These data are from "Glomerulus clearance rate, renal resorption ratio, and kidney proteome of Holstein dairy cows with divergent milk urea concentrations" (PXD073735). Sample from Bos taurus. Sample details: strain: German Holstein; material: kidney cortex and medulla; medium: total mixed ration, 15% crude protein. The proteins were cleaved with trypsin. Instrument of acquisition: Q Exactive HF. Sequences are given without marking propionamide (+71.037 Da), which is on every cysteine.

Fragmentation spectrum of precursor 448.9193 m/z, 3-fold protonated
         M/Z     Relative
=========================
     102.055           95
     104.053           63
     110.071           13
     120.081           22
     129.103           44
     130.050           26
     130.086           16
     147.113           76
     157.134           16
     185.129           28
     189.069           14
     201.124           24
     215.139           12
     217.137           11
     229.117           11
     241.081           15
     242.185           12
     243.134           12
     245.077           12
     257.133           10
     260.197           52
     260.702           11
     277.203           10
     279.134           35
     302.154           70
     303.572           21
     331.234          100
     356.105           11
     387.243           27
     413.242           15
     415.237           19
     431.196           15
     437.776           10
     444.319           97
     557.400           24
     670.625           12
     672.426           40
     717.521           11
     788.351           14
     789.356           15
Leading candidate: LGMLEEDLLALK
Chance of being right: 0.99
Modifications: none
Elemental formula: C60H105N13O19S
Calculated monoisotopic mass: 1343.7370 Da
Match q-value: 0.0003
Protein's organism: Bos taurus
Precursor neutral mass: 1343.736 Da
Stretches of unproven order: L1-M3
Peak assignments:
ion	m/z
y3	331.234
y4	444.319
immonium E	102.055
y1	147.113
b3	302.154
immonium M	104.053
y2	260.197
y1-H2O	129.103
y6	672.426
int LA	185.129
a4	387.243
y5	557.400
int DL-CO	201.124
b4	415.237
int LA-CO	157.134
y1-NH3	130.086
int DLLA	413.242
int GMLE	431.196
int GM	189.069
b7	788.351
int LE-CO	215.139
y2-H2O	242.185
int LE	243.134
int ED	245.077
int DL	229.117